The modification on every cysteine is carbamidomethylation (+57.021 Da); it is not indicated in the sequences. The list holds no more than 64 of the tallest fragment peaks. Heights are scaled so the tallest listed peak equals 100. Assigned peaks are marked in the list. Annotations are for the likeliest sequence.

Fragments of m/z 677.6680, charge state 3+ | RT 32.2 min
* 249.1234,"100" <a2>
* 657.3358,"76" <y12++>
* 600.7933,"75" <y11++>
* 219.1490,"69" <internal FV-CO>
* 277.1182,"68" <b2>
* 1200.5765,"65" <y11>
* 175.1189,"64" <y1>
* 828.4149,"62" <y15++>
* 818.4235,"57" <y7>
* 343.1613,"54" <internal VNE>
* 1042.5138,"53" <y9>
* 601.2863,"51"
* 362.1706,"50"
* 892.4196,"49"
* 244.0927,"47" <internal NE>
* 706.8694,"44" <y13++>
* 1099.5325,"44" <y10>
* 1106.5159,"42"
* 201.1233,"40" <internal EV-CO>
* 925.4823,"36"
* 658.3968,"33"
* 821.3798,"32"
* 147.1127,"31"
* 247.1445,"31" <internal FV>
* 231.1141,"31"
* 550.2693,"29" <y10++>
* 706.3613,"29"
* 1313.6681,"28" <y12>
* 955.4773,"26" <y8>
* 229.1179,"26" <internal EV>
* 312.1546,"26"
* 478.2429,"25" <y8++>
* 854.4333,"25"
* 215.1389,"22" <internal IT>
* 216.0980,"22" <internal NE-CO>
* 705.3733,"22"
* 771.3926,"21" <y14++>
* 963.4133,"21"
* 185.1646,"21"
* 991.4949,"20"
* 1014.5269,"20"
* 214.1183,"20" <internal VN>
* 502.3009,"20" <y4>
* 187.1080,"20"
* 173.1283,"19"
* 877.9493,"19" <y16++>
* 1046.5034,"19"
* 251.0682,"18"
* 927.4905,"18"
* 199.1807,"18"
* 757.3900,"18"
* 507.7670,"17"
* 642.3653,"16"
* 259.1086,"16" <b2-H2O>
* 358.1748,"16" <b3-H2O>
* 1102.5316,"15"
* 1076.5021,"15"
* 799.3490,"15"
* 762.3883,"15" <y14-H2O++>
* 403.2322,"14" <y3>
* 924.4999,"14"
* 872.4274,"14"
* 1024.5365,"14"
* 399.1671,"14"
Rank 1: EFVNEVITGSHCGVVLDR (0.99)
Modifications: only the fixed ones
Calculated monoisotopic mass: 2029.9891 Da
Precursor error: -3.4 ppm
Bond coverage: 13 of 17
Source protein: Alanine--tRNA ligase (PMEA_00028990, A0AAU9W3E5)
Observed mass: 2029.982 Da
Residues whose order the peaks leave open: E1-F2, C12-V14, L16-D17

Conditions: The sample under study is from Pocillopora acuta. Experimental condition: material: whole larvae (pool of 10); time: stage 4 settler. Protein digestion was performed with trypsin. The spectra come from Q Exactive HF, and fragmentation was by HCD.